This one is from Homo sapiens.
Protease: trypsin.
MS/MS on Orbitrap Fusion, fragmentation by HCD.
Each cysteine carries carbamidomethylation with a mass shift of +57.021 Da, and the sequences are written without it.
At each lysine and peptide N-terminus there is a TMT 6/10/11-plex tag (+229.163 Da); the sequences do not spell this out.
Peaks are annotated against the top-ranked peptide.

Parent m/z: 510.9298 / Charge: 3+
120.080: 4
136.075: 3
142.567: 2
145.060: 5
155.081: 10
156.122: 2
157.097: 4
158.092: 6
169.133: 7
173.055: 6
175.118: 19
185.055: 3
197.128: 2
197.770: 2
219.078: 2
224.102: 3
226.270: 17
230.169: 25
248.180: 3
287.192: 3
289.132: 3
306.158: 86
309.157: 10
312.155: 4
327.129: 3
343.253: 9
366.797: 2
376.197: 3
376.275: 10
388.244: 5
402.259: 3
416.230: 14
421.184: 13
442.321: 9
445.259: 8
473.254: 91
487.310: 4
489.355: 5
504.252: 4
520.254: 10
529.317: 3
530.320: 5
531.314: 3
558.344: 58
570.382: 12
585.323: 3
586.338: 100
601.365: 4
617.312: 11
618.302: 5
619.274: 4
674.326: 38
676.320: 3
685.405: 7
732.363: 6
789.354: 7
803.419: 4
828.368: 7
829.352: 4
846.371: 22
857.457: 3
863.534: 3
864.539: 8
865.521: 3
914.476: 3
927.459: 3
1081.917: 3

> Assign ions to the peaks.
m/z 145.060: int(GD-CO)
m/z 155.081: int(GP)
m/z 157.097: int(VG)
m/z 158.092: y1-NH3
m/z 169.133: int(PV-CO)
m/z 173.055: int(GD)
m/z 175.118: y1
m/z 197.128: int(PV)
m/z 230.169: cleaved tag
m/z 287.192: b1
m/z 289.132: y2-NH3
m/z 306.158: y2
m/z 309.157: y5++
m/z 312.155: int(PVD)
m/z 327.129: int(GDGP)
m/z 416.230: b2
m/z 421.184: y3
m/z 445.259: a3
m/z 473.254: b3
m/z 520.254: y4
m/z 558.344: a4
m/z 586.338: b4
m/z 617.312: y5
m/z 674.326: y6
m/z 685.405: b5
m/z 789.354: y7
m/z 828.368: y8-H2O
m/z 829.352: y8-NH3
m/z 846.371: y8
m/z 857.457: b7
m/z 914.476: b8

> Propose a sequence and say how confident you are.
GEGLVGDGPVDMR (prob. 0.99)

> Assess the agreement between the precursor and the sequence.
The theoretical m/z is 510.9310, which gives an error of -2.3 ppm.